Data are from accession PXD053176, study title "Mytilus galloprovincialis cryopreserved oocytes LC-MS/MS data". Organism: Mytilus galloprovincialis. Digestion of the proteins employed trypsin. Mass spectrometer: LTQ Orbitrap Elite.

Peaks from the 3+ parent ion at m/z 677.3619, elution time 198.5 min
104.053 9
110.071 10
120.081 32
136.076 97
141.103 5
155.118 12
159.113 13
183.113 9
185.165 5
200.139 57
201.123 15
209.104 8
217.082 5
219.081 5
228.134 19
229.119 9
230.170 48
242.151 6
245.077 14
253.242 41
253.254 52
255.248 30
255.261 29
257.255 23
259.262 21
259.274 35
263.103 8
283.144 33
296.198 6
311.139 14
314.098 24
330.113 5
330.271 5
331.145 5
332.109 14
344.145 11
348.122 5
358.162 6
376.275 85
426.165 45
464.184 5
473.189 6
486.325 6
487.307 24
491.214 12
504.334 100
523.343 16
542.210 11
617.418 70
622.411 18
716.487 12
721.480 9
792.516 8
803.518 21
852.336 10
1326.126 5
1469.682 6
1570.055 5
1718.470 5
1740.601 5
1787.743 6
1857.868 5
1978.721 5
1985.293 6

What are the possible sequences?
* YFDLDESMLLSVIQK(+229.16) [99%]

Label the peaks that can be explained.
| m/z | ion |
|---|---|
| 376.28 | y1 |
| 504.33 | y2 |
| 617.42 | y3 |
| 716.49 | y4 |
| 803.52 | y5 |
| 311.14 | b2 |
| 426.17 | b3 |
| 486.33 | y2-H2O |
| 487.31 | y2-NH3 |
| 852.34 | b7-H2O |
| 283.14 | a2 |
| 183.11 | internal LS-H2O |
| 201.12 | internal LS |
| 217.08 | internal ES |
| 219.08 | internal SM |
| 229.12 | internal DL |
| 242.15 | internal IQ |
| 245.08 | internal DE |
| 263.10 | internal FD |
| 314.10 | internal DES-H2O |
| 330.11 | internal ESM-H2O |
| 332.11 | internal DES |
| 344.15 | internal DLD |
| 348.12 | internal ESM |
| 358.16 | internal LDE |
| 473.19 | internal DLDE |
| 491.21 | internal FDLD |
| 104.05 | Imm-M |
| 120.08 | Imm-F |
| 136.08 | Imm-Y |
| 230.17 | whole tag |

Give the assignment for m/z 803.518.
The identity of the m/z 803.518 peak is y5: the last 5 residues (SVIQK), charge 1+.

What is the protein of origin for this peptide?
Vitellogenin (MGAL_10B083961, A0A8B6F3S5), residues 869 to 883.